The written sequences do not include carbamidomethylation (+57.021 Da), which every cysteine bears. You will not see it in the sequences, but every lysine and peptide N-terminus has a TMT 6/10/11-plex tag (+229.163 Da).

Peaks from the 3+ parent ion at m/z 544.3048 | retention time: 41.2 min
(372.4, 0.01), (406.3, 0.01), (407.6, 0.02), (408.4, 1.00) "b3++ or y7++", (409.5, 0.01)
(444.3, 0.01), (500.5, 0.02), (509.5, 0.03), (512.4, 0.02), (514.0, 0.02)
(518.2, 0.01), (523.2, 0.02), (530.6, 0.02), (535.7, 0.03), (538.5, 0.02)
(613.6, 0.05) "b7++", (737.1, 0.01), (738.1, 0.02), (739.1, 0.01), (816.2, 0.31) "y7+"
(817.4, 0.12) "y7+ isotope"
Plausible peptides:
#1 KLDPSPEACR (confidence 0.90)
Formula: C64[13C]8H121N17[15N]2O21S
Theoretical neutral mass: 1629.8914 Da
Precursor mass error: +0.7 ppm
Matched intensity: 83%
Cleavages seen: 2 of 9
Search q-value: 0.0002
Protein match: Protein phosphatase Slingshot homolog 2 (Ssh2, Q5SW75)
Protein positions: 1202-1211
Taxon: Mus musculus
Observed mass: 1629.893 Da

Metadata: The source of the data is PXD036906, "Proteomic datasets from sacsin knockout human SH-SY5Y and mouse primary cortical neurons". The sample is from Mus musculus. The protein sample was treated with trypsin for digestion. Dissociation method: CID. Fragment masses are of low resolution, good to about 0.5 m/z.